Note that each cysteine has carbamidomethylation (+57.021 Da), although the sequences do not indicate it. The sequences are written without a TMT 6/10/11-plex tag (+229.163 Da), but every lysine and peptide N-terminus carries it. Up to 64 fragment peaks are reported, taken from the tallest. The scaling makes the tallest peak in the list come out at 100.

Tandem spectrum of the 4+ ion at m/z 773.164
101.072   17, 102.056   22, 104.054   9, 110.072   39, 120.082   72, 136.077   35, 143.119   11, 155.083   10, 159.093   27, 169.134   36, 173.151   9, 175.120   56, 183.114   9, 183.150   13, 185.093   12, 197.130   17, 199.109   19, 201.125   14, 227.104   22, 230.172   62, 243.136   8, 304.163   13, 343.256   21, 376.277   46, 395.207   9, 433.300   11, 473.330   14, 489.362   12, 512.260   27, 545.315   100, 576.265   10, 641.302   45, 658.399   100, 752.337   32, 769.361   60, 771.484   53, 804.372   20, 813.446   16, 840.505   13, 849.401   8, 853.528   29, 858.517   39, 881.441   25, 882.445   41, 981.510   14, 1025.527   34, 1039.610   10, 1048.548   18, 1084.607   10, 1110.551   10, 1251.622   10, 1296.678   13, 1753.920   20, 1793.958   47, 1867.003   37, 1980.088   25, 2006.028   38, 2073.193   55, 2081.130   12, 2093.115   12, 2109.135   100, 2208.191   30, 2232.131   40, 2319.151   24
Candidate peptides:
1. LSDLISPEPDTRAELLEVLQEAHER | 99%
Modifications: only the fixed ones
Molecular formula: C131[13C]4H222N35[15N]O46
Share of listed intensity explained: 68%
Cleavages seen: 17 of 24
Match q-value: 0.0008
Protein: Magnesium and cobalt efflux protein CorC (corC, Q0KE96)
Peaks accounted for: 175.120 -> y(1), 304.163 -> y(2), 512.260 -> y(4), 641.302 -> y(5), 769.361 -> y(6), 882.445 -> y(7), 981.510 -> y(8), 1110.551 -> y(9), 1793.958 -> y(15), 2006.028 -> y(17), 2232.131 -> y(19), 2319.151 -> y(20), 343.256 -> b(1), 545.315 -> b(3), 658.399 -> b(4), 771.484 -> b(5), 858.517 -> b(6), 1084.607 -> b(8), 1753.920 -> b(14), 1867.003 -> b(15), 1980.088 -> b(16), 2109.135 -> b(17), 2208.191 -> b(18), 752.337 -> y(6)-NH3, 840.505 -> b(6)-H2O, 2081.130 -> a(17), 183.114 -> int IS-H2O, 185.093 -> int SP, 199.109 -> int PE-CO, 201.125 -> int IS, 227.104 -> int PE, 243.136 -> int EL, 101.072 -> imm Q, 102.056 -> imm E, 110.072 -> imm H, 230.172 -> tag ion

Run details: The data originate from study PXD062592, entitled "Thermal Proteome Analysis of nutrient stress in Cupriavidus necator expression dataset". Species of origin: Cupriavidus necator H16. Sample details: strain: H16; material: cells. The protease here was trypsin. Data acquired on Q Exactive. Note that fragments of known charge are reported as if singly charged.